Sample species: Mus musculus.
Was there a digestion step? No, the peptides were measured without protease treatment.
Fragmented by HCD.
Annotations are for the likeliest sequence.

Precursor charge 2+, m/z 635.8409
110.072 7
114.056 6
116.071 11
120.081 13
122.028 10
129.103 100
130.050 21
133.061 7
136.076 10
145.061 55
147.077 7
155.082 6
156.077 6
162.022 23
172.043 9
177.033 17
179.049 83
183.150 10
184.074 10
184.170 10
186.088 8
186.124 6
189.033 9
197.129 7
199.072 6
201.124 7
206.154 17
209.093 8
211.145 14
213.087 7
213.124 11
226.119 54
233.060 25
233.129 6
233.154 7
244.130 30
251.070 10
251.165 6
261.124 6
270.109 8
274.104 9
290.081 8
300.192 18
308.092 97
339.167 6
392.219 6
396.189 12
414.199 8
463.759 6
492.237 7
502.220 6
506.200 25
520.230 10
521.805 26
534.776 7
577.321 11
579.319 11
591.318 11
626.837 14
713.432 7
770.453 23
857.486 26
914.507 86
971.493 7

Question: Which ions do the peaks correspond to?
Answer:
y_3 +PLA: 300.192
y_7: 713.432
y_8 +G: 770.453
y_9 +S: 857.486
y_10 +G: 914.507
y_11 2+ +K: 521.805
y_12 2+ +D: 579.319
b_1 +(+42.01)-A: 114.056
b_4 +DKG: 414.199
b_10: 971.493
b_11 2+ +P: 534.776
b_12 2+ +L: 591.318
b_3-H2O: 339.167
b_4-H2O: 396.189
parent-H2O 2+: 626.837

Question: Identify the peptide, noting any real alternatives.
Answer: (+42.01)-ADKGSGGSRLPLA, 99%

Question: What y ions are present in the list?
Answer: y3, y7, y8, y9, y10, y11 and y12.

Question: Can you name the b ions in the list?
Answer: b1, b4, b10, b11 and b12.